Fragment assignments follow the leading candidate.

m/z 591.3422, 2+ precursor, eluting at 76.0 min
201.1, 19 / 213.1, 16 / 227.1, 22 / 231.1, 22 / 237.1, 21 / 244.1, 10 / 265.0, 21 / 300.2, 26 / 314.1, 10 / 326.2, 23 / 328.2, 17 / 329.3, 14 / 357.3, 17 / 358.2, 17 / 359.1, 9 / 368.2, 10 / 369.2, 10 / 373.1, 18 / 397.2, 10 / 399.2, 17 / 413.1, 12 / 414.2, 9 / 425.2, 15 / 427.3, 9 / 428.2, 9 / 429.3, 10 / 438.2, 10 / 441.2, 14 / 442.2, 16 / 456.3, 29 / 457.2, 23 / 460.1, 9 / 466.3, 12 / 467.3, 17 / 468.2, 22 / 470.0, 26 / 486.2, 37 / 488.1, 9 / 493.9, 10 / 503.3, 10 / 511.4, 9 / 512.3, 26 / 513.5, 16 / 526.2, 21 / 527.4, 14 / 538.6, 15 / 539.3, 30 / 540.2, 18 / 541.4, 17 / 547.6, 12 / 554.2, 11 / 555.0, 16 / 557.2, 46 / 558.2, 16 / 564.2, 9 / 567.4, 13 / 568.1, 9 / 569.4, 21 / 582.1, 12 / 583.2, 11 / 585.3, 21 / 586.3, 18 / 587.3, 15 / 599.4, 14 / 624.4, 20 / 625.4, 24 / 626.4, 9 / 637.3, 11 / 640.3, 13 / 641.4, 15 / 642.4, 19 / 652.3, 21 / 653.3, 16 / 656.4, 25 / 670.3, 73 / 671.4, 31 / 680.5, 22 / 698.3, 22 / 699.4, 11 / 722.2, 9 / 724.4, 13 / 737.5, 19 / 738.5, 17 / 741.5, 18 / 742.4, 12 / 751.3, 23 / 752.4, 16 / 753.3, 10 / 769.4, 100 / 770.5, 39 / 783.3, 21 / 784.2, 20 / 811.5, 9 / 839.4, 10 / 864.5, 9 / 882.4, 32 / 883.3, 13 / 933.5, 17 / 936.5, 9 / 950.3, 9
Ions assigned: {"300.2": "y3", "512.3": "y5", "625.4": "y6", "811.5": "y8", "314.1": "b3", "442.2": "b5", "557.2": "b6", "670.3": "b7", "769.4": "b8", "882.4": "b9", "539.3": "b6-H2O", "652.3": "b7-H2O", "864.5": "b9-H2O", "558.2": "b6 isotope", "626.4": "y6 isotope", "671.4": "b7 isotope", "770.5": "b8 isotope", "883.3": "b9 isotope"}
Candidate peptides:
1. ALEGADLVIIPA (0.99)
Mods: none | Elemental formula: C54H92N12O17 | Calculated mass: 1180.6703 Da

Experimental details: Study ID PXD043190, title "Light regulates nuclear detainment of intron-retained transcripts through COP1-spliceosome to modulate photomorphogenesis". Source organism: Arabidopsis thaliana. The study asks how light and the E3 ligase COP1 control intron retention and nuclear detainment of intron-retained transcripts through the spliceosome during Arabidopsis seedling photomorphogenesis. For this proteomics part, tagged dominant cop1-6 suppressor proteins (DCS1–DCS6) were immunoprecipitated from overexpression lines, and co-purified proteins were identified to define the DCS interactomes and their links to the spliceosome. Recorded for this sample: genotype: DCS5 overexpression (YFP tag); treatment: immunoprecipitation bait DCS5 (YFP tag). Enzyme: trypsin. Spectra from Orbitrap Fusion, fragmentation method HCD. Fragment masses are of low resolution, good to about 0.5 m/z.